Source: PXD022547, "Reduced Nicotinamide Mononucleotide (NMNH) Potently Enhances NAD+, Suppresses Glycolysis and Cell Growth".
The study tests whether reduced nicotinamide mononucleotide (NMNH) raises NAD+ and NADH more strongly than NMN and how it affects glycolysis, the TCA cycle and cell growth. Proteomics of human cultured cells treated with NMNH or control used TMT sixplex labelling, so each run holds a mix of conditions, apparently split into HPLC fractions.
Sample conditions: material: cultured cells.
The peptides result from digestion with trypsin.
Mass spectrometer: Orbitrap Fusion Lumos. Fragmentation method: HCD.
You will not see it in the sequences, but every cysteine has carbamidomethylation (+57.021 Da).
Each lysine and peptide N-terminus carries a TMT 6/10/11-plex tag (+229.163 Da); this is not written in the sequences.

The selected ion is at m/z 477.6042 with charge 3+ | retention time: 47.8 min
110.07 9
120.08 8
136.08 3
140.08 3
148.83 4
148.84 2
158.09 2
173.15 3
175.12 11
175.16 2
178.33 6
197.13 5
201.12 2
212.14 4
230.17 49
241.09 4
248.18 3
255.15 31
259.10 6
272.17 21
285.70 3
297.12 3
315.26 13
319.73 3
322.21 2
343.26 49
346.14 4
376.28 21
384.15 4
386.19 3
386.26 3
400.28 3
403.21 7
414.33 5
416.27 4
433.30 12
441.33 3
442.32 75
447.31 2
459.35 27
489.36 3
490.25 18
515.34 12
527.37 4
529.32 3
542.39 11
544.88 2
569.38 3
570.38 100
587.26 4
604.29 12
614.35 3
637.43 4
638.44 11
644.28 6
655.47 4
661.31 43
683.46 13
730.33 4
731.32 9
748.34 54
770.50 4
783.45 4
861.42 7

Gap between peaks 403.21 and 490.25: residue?
The match is serine (S): gap 87.04, residue mass 87.03.

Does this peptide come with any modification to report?
No modification to report.

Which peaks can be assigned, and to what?
175.12 y1 +R, 272.17 y2 +P, 403.21 y3 +M, 490.25 y4 +S, 604.29 y5 +N, 661.31 y6 +G, 748.34 y7 +S, 861.42 y8 +I, 343.26 b1 +I, 442.32 b2 +V, 570.38 b3 +Q, 683.46 b4 +I, 770.50 b5 +S, 158.09 y1-NH3, 255.15 y2-NH3, 386.19 y3-NH3, 587.26 y5-NH3, 644.28 y6-NH3, 730.33 y7-H2O, 731.32 y7-NH3, 315.26 a1, 414.33 a2, 542.39 a3, 655.47 a4, 201.12 internal IS, 241.09 internal SGN-H2O, 259.10 internal SGN, 346.14 internal SGNS, 230.17 whole tag

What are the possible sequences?
1. IVQISGNSMPR - 0.99

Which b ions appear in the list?
b1, b2, b3, b4 and b5.

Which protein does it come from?
SAFB-like transcription modulator (SLTM, Q9NWH9), residues 1007 to 1017.

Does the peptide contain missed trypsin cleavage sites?
Count: 0.

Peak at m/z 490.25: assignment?
Ion: y4. m/z: 490.25. Corresponds to the last 4 residues (SMPR), charge 1+.